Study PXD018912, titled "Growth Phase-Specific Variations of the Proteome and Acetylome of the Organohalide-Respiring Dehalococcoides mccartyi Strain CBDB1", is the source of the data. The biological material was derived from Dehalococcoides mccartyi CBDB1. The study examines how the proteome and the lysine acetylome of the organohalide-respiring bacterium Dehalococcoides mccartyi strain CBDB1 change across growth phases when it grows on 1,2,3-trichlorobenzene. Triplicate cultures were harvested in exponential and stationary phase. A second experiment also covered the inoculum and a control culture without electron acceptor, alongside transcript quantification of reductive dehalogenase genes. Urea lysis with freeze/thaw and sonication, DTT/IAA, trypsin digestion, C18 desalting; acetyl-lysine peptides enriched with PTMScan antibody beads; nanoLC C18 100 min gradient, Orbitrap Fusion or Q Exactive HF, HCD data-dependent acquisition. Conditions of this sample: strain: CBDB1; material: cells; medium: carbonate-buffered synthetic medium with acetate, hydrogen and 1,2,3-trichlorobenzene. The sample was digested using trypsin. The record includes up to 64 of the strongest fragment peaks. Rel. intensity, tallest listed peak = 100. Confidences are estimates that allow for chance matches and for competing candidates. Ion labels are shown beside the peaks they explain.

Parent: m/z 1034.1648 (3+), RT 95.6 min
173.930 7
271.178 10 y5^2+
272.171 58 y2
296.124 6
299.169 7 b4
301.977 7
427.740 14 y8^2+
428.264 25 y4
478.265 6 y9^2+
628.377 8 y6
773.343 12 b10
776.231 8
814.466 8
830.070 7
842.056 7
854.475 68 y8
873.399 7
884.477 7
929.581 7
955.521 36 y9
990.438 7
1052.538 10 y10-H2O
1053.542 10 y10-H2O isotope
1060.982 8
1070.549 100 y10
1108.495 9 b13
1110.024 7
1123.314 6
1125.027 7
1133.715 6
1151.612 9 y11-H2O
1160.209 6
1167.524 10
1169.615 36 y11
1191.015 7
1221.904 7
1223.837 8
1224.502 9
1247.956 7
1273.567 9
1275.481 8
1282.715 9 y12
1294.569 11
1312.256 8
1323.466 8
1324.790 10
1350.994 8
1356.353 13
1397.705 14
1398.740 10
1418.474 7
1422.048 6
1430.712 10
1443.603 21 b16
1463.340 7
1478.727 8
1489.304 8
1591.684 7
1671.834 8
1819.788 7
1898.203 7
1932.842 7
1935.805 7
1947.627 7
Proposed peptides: {"AGGIGSGSGESFTGYDFLDLVDTPESIGVPR": 0.90}
Mods: none
Chemical formula: C136H206N34O49
Calculated monoisotopic mass: 3099.4673 Da
Cleavages seen: 13 of 30
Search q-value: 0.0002
Observed mass: 3099.473 Da